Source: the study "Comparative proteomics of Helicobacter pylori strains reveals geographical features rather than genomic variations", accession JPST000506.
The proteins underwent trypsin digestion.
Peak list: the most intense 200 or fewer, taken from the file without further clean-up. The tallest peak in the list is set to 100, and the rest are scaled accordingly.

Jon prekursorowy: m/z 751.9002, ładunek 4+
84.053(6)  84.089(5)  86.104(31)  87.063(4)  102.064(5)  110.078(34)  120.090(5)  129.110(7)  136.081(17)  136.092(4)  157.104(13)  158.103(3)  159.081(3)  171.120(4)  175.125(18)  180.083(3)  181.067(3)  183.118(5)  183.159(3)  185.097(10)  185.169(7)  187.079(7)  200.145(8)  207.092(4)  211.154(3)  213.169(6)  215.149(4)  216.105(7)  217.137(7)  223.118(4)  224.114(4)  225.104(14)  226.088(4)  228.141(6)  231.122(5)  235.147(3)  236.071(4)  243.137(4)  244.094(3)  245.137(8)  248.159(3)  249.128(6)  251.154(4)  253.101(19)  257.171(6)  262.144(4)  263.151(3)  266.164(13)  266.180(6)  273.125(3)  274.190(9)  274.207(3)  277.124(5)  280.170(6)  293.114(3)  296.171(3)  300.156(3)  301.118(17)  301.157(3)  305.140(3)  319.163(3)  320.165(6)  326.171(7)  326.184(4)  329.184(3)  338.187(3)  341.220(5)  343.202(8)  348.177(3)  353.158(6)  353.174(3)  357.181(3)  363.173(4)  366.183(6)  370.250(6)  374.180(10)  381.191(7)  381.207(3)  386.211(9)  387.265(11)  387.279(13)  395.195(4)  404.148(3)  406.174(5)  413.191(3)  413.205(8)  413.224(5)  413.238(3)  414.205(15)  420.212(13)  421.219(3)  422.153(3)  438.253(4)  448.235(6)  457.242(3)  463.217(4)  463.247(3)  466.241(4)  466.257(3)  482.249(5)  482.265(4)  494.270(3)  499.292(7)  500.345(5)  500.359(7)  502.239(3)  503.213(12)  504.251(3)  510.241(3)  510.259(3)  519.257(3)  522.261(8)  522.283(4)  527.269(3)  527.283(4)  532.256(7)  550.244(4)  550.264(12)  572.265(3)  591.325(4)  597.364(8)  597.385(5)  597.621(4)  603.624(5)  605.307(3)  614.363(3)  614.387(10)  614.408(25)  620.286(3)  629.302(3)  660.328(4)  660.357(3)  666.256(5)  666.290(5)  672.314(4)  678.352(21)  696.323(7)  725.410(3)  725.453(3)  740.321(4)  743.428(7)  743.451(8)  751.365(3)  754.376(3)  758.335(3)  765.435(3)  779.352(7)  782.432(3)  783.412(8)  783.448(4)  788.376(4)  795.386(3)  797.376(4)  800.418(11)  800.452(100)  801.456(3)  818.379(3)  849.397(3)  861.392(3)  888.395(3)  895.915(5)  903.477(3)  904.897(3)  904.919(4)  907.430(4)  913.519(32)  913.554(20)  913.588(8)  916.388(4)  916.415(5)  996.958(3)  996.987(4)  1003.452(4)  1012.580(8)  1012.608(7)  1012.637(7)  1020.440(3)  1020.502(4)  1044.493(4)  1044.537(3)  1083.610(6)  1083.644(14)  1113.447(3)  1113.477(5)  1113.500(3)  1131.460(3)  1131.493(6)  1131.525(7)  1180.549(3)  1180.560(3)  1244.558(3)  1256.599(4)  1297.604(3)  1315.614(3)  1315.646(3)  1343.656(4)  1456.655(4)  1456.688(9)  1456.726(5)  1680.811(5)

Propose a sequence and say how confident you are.
SPLDHKPFEEYLHSQIAVIGENILVR - near certain, 99%

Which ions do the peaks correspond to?
y2 = 274.190, y3 = 387.265, y4 = 500.359, y5 = 614.408, y6 = 743.451, y7 = 800.452, y8 = 913.554, y9 = 1012.608, y10 = 1083.644, b4 = 413.205, b5 = 550.264, b6 = 678.352, b10 = 1180.560, b11 = 1343.656, b11^2+ = 672.314, b12 = 1456.726, b13^2+ = 797.376, b14 = 1680.811, b15^2+ = 904.919, b15^3+ = 603.624, b17^2+ = 996.987, y3-NH3 = 370.250, y5-NH3 = 597.364, y7-NH3 = 783.448, b3-H2O = 280.170, b4-H2O = 395.195, b5-H2O = 532.256, b6-H2O = 660.357, b13-H2O^2+ = 788.376, b15-H2O^2+ = 895.915, IGE internal = 300.156, PLD internal = 326.171, SQI internal = 329.184, NIL internal = 341.220, HSQ internal = 353.158, ENI internal = 357.181, DHK internal = 381.191, LHSQ internal = 466.241, LDHK internal = 494.270, PFEE internal = 503.213, PLDHK internal = 591.325, y7 13C = 801.456

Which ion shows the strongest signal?
The signal at m/z 800.452 is annotated y7: the last 7 residues (GENILVR), charge 1+.

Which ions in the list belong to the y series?
y2, y3, y4, y5, y6, y7, y8, y9 and y10.